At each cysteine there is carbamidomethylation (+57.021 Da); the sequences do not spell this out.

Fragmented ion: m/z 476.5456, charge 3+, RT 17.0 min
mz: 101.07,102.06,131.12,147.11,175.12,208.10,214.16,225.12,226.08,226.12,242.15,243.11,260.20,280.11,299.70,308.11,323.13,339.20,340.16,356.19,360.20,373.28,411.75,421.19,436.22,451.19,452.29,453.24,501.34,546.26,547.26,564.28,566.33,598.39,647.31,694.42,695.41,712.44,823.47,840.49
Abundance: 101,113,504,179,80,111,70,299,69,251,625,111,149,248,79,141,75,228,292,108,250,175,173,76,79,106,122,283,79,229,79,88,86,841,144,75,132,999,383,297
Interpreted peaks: 360.20 is y3, 280.11 is a2, 546.26 is y5, 647.31 is y6, 308.11 is b2, 102.06 is Imm-E, 175.12 is y1, 421.19 is b3
Best hit: CFLGSSETADANR
Chance of being right: 90%
Other candidates: none close
Calculated mass: 1426.6147 Da
Error: +0.2 ppm
Explained intensity: 15%
Bonds covered: 6 of 12
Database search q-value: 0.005
Precursor neutral mass: 1426.615 Da
Order not shown by the fragments: C1-F2, G4-E7, A9-D10, A11-N12
Likely also present: IQNPQILK/2 at m/z 477.29, with 147.11 is y1, 242.15 is b2, 260.20 is y2, 356.19 is b3, 373.28 is y3, 453.24 is b4, 501.34 is y4, 598.39 is y5, 712.44 is y6, 840.49 is y7

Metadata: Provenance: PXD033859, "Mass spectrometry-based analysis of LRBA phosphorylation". Sample origin: Mus musculus. The sample: strain: HEK293T; extract: trypsin digest. Digest: trypsin. Analysis was carried out on Orbitrap Fusion Lumos.